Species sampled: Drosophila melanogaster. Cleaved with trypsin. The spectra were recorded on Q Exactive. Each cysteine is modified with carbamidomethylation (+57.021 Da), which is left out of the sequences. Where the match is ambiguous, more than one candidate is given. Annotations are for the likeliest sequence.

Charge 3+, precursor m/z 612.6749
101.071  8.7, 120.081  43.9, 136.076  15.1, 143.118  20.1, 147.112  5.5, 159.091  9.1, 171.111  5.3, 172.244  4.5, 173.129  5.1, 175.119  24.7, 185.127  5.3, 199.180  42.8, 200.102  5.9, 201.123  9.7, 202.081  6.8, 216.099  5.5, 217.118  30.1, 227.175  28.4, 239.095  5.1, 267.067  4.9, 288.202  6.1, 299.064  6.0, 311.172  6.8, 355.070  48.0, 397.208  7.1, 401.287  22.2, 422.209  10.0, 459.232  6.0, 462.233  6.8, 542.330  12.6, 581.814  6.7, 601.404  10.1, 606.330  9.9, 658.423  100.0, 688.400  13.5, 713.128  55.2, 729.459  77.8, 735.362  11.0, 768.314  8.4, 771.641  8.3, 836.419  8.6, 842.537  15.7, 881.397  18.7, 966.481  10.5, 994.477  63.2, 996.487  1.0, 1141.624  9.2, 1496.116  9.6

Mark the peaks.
[(175.12, "y1"), (288.20, "y2"), (401.29, "y3"), (601.40, "y5"), (658.42, "y6"), (729.46, "y7"), (842.54, "y8"), (171.11, "b2"), (768.31, "b7"), (881.40, "b8"), (994.48, "b9"), (143.12, "a2"), (966.48, "a9"), (173.13, "internal SL-CO"), (185.13, "internal LA"), (199.18, "internal LL-CO"), (201.12, "internal SL"), (216.10, "internal AGS"), (227.18, "internal LL")]

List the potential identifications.
  GLEDTHDLLLAGSLLLR (0.99)